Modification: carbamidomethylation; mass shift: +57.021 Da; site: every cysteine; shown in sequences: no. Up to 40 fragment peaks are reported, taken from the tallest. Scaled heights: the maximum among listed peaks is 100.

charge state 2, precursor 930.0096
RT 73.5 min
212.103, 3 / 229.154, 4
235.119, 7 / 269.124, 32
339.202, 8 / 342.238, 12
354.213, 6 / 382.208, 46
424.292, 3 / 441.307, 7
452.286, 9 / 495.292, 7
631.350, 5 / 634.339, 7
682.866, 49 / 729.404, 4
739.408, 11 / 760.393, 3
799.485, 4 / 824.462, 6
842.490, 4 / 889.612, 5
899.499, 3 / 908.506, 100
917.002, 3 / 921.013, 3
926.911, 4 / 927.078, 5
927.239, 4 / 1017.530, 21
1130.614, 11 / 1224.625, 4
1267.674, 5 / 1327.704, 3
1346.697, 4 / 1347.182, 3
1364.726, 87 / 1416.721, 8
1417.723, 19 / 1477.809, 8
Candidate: (carb)-PAGLLPHLSGLEAGAVSAR - 99%
PTMs: carbamylation on the N-terminus | Molecular formula: C81H135N25O25 | Precursor error: -0.8 ppm | Share of listed intensity explained: 60% | Bond coverage: 9 of 18 | Order taken from the database: P1-A2, S9-L11, A13-R19
Peak identities: 1364.726 y14, 682.866 y14++, 382.208 b4, 269.124 b3, 1017.530 y11, 1130.614 y12, 739.408 y15++, 1477.809 y15, 495.292 b5, 235.119 PH internal, 634.339 y13++, 354.213 a4, 824.462 y17++, 631.350 y7, 1267.674 y13, 842.490 b8, 729.404 b7, 212.103 b2, 760.393 y8

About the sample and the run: Sample origin: Homo sapiens. The study examines how HER2-positive BT-474 breast cancer cells respond to the kinase inhibitor lapatinib and how kinome reprogramming and signalling rewiring arise in an established lapatinib-resistant cell line model. Proteome, kinome and phosphoproteome were profiled by mass spectrometry in three biological replicates. Recorded for this sample: strain: BT-474; material: cultured breast cancer cells; extract: full proteome, hydrophilic strong anion exchange fractionation; fraction: 4. Digestion of the proteins employed trypsin. How were the ions fragmented? By HCD.